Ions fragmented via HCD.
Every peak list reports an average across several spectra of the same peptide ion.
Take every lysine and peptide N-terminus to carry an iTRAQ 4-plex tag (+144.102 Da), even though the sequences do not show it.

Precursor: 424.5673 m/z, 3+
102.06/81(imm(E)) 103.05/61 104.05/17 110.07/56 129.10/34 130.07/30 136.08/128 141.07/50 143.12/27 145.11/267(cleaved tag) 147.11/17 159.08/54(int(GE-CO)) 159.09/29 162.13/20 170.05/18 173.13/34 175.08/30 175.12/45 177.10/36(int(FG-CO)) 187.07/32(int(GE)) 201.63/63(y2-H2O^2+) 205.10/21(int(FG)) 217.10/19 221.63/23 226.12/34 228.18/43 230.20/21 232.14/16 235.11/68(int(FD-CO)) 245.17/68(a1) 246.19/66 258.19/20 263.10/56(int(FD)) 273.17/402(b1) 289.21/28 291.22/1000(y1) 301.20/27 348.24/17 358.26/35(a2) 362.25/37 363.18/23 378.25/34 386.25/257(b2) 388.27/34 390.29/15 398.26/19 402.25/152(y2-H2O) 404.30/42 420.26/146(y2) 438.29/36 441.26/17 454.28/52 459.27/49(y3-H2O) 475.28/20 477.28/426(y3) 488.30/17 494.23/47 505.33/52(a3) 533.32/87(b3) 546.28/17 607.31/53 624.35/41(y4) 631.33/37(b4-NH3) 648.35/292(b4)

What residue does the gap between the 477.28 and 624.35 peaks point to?
The spacing of 147.07 matches phenylalanine (F), whose residue mass is 147.07.

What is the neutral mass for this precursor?
By the relation M = (m/z − 1.00728) × 3, M is 1270.680 Da.

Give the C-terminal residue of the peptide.
It is lysine (K).

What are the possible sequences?
QLFDFGEK [99%]